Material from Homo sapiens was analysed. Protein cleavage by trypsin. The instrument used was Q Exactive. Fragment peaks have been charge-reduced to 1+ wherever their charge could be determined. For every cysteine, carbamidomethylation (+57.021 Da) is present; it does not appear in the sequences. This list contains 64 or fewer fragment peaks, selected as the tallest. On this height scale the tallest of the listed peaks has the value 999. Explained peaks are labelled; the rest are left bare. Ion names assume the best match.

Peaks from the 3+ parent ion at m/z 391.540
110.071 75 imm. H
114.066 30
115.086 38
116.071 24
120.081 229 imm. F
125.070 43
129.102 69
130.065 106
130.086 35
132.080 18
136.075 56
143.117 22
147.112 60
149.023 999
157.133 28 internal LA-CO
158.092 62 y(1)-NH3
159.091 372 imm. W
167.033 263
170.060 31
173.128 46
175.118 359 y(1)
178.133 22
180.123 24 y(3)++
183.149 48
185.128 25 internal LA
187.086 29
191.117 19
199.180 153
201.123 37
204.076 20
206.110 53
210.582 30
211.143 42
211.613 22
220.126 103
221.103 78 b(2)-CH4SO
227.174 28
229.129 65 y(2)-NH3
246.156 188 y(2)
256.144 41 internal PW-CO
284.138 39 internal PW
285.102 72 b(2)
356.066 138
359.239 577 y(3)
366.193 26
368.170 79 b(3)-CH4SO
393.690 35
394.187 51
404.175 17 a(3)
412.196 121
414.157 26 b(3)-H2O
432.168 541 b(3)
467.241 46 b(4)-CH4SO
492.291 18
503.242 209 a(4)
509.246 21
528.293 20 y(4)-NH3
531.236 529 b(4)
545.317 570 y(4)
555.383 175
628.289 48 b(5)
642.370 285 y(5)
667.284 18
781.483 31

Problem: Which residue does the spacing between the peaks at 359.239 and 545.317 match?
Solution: Here the gap is 186.078, a match for tryptophan (W) with its residue mass of 186.079.

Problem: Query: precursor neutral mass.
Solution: Taking the proton mass 1.00728 off the m/z and then multiplying by 3 gives 1171.598 Da.

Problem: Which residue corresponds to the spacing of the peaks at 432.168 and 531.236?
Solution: The spacing of 99.068 matches valine (V), whose residue mass is 99.068.

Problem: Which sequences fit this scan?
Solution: M(+15.99)HFVPWLAR
Est. probability: 99%

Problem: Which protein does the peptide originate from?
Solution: Large ribosomal subunit protein mL37 (MRPL37, Q9BZE1), residues 64 to 72.

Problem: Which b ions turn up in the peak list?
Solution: b2, b3, b4 and b5.